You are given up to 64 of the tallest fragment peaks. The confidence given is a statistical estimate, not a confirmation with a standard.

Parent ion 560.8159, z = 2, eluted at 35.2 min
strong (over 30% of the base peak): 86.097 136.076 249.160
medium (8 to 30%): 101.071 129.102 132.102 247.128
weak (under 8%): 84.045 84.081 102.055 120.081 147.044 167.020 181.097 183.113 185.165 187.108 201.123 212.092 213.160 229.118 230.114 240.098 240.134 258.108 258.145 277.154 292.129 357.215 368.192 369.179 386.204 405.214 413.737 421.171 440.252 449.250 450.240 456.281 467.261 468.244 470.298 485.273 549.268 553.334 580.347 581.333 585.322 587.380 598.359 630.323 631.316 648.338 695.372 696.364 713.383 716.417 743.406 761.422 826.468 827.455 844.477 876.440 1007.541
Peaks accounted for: 132.102 [y1 +L]; 247.128 [y2 +D]; 587.380 [y5 +KVL]; 716.417 [y6 +E]; 844.477 [y7 +Q]; 1007.541 [y8 +Y]; 277.154 [b2 +IY]; 405.214 [b3 +Q]; 761.422 [b6 +EKV]; 229.118 [y2-H2O]; 826.468 [y7-H2O]; 827.455 [y7-NH3]; 413.737 [y7-H2O++]; 743.406 [b6-H2O]; 249.160 [a2]; 185.165 [int VL-CO]; 213.160 [int VL]; 230.114 [int QE-CO]; 240.098 [int QE-H2O]; 240.134 [int EK-H2O]; 258.108 [int QE]; 258.145 [int EK]; 292.129 [int YQ]; 357.215 [int EKV]; 368.192 [int QEK-H2O]; 386.204 [int QEK]; 421.171 [int YQE]; 456.281 [int KVLD]; 470.298 [int EKVL]; 485.273 [int QEKV]; 549.268 [int YQEK]; 84.045 [immonium E-H2O]; 84.081 [immonium K-NH3]; 86.097 [immonium L/I]; 101.071 [immonium Q]; 102.055 [immonium E]; 136.076 [immonium Y]
Call: IYQEKVLDL (very high, 99%)
Modifications: none
Elemental formula: C52H85N11O16
Calculated mass: 1119.6176 Da
Share of listed intensity explained: 80%
Source protein: Kinesin-like protein KIF22 (KIF22, Q14807)
Residues: 179-187
Protein's organism: Homo sapiens
Observed mass: 1119.617 Da
Stretches of unproven order: K5-V6

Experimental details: Taxonomy: Homo sapiens. Tissue pulverised and lysed; HLA class I complexes immunopurified with W6/32 antibody on Protein G; peptides eluted in 10% acetic acid; offline RP-HPLC into 11 pooled fractions; nano LC-MS/MS on Q Exactive, label-free. Experimental condition: material: kidney tumour tissue; clinical group: renal cell carcinoma; extract: HLA class I immunopeptides (W6/32 immunoprecipitation); fraction: 5. A protease was not used on the sample before the peptides were measured. The instrument used was Q Exactive HF.